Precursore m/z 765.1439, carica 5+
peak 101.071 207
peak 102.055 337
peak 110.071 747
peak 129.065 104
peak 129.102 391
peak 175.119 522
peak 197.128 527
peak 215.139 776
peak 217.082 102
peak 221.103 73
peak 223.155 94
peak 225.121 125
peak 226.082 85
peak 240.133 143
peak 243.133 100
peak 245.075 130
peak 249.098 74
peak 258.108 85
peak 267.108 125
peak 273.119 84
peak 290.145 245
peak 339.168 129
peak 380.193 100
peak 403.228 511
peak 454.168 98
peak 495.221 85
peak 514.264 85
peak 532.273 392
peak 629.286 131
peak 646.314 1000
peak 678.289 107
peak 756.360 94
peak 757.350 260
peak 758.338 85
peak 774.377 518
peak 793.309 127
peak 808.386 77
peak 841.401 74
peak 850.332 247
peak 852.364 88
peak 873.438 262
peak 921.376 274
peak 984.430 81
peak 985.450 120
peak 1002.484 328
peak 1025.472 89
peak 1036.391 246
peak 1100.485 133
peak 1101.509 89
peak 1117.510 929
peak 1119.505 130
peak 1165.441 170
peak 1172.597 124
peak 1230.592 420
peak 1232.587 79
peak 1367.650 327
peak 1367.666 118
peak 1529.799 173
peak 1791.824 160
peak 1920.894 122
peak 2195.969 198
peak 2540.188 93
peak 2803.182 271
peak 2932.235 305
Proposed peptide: ELNSNHDGADETSEKEQQEAIEHIDEVQNEIDR (90%)
Modifications: none
Formula: C154H241N47O67
Calculated mass: 3820.6896 Da
Precursor mass error: -1.7 ppm
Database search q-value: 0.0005
Residues the ladder does not order: E1-L2, N3-E22
Ions assigned:
m/z 175.119: y1
m/z 290.145: y2
m/z 403.228: y3
m/z 532.273: y4
m/z 646.314: y5
m/z 774.377: y6
m/z 873.438: y7
m/z 1002.484: y8
m/z 1117.510: y9
m/z 1230.592: y10
m/z 1367.650: y11
m/z 243.133: b2
m/z 273.119: y2-NH3
m/z 514.264: y4-H2O
m/z 629.286: y5-NH3
m/z 756.360: y6-H2O
m/z 757.350: y6-NH3
m/z 985.450: y8-NH3
m/z 1100.485: y9-NH3
m/z 1920.894: y16-NH3
m/z 225.121: b2-H2O
m/z 339.168: b3-H2O
m/z 678.289: b6-NH3
m/z 793.309: b7-NH3
m/z 850.332: b8-NH3
m/z 921.376: b9-NH3
m/z 1036.391: b10-NH3
m/z 1165.441: b11-NH3
m/z 2803.182: b25-NH3
m/z 2932.235: b26-NH3
m/z 102.055: a1
m/z 215.139: a2
m/z 129.065: internal GA
m/z 217.082: internal SE
m/z 245.075: internal DE
m/z 249.098: internal EH-H2O
m/z 258.108: internal EQ
m/z 267.108: internal EH
m/z 380.193: internal IEH
m/z 454.168: internal SNHD
m/z 495.221: internal EHID
m/z 101.071: immonium Q
m/z 110.071: immonium H

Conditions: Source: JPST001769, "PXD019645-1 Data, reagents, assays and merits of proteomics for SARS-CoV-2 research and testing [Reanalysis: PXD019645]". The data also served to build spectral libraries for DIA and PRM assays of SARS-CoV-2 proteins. Digestion: trypsin. The instrument in this experiment was Orbitrap Fusion Lumos.